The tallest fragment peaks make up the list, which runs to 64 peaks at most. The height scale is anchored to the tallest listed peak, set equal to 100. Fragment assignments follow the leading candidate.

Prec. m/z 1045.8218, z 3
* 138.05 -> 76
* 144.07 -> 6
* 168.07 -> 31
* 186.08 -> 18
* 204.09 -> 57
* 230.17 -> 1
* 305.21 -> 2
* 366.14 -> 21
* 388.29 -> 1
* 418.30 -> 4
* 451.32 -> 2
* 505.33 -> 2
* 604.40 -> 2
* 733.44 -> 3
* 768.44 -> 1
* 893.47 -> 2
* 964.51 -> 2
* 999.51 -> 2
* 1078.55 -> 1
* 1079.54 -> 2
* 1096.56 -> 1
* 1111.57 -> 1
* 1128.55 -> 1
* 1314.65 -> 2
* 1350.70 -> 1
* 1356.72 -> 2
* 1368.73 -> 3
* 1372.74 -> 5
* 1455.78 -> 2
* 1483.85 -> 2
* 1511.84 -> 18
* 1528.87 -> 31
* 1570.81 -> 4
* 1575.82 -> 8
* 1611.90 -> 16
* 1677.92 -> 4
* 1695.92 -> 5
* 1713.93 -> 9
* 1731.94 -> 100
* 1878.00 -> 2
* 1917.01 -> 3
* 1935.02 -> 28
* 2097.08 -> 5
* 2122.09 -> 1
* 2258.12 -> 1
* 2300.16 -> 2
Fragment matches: y1 +K[+304.2071] (451.32), y7 (1111.57), b1 +[+304.2071]-L (418.30), b2 +S (505.33), b3 +V (604.40), b4 +E (733.44), b5 +C[+57.0215] (893.47), b6 +A (964.51), b7 +N (1078.55), ox HexNAc fragment (138.05), ox HexNAc fragment (144.07), ox HexNAc-2H2O (168.07), ox HexNAc-H2O (186.08), ox HexNAc (204.09), ox HexHexNAc (366.14), Y0 (1528.87), Y1 (1731.94), Y1+Fuc (1878.00), Y2 (1935.02), Y3 (2097.08), whole tag (305.21)
Proposed peptide: [+304.2071]-LSVEC[+57.0215]AN[+1606.5867]K[+304.2071]
ID confidence: very likely
PTMs: a TMTpro tag on the N-terminus, carbamidomethylation on C5, an N-glycan of composition HexNAc4Hex4Fuc1 on N7 and a TMTpro tag on K8 | Formula: C115[13C]14H217N17[15N]4O64S | Theoretical neutral mass: 3134.4443 Da | Share of listed intensity explained: 80% | Cleavages seen: 7 of 7 | Source protein: Synaptophysin (Syp, P07825) | Observed mass: 3134.444 Da | Order not fixed by the main ion series: none

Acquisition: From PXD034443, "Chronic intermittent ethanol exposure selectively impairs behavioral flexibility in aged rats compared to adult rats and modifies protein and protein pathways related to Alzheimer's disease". In terms of species, the sample is from Rattus norvegicus. Recorded for this sample: material: hippocampus; time: young adult (8 weeks old at start); tmt mix: ethanol gavage and water gavage rats; fraction: 3. The peptides come from proteins digested with trypsin. Instrument | Q Exactive HF.